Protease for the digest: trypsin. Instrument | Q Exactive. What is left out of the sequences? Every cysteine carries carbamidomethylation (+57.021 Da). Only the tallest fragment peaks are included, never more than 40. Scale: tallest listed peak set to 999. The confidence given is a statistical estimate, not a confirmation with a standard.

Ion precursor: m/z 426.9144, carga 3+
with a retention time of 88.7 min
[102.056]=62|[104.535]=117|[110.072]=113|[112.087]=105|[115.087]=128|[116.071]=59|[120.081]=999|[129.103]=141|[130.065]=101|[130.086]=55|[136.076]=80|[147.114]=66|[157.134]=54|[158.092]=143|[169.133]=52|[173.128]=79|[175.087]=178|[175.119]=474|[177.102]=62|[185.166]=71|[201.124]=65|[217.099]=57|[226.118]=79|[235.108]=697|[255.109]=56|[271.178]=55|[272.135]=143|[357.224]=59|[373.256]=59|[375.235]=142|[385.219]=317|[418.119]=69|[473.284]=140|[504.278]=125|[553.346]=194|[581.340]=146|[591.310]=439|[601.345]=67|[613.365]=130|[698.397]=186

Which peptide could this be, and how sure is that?
1) DRLPVPQQAVR	high

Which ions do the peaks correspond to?
imm(R-17) 112.087
y1-17 158.092
y1 175.119
b2-17 255.109
b2 272.135
a3 357.224
b3 385.219
y4 473.284
a5 553.346
b5 581.340
y5 601.345
y6 698.397